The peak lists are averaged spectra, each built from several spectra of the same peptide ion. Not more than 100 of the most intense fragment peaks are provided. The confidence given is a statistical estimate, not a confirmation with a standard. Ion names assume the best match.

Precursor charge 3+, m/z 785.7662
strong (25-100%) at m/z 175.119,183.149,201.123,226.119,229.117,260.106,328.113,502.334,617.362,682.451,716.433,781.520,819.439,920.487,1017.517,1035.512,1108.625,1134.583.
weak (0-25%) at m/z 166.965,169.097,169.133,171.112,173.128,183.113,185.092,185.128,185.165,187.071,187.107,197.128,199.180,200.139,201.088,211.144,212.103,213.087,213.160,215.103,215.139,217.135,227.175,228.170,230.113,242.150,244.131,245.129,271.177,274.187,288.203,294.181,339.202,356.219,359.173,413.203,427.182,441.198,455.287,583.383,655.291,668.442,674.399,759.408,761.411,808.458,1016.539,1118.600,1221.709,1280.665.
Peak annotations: y1 at 175.119, y2 at 288.203, y4 at 502.334, y5 at 617.362, y6 at 716.433, y7 at 819.439, y8 at 920.487, y9 at 1035.512, y10 at 1134.583, b2 at 228.170, b5 at 583.383, b6 at 682.451, b7 at 781.520, b10 at 1108.625, b11 at 1221.709, y2-NH3 at 271.177, b2-NH3 at 211.144, internal-VP-CO at 169.133, internal-PD-CO at 185.092, internal-IV-CO at 185.165, internal-VD-CO at 187.107, internal-VP at 197.128, internal-II-CO at 199.180, internal-DI-CO at 201.123, internal-PD at 213.087, internal-IV at 213.160, internal-VD at 215.103, internal-TI at 215.139, internal-II at 227.175, internal-DI at 229.117, internal-PDD at 328.113, internal-IEI at 356.219, internal-VPDD at 427.182, internal-PDDI at 441.198, internal-IEIV at 455.287, internal-PDDIVD at 655.291
Peptide call: VKIEIVVPDDIVDTCVDTIIR - confident
Mods: none
Elemental formula: C104H179N25O34S
Calculated monoisotopic mass: 2354.2767 Da
Share of listed intensity explained: 72%

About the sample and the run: Sample origin: Escherichia coli. Peptide fragmentation: HCD.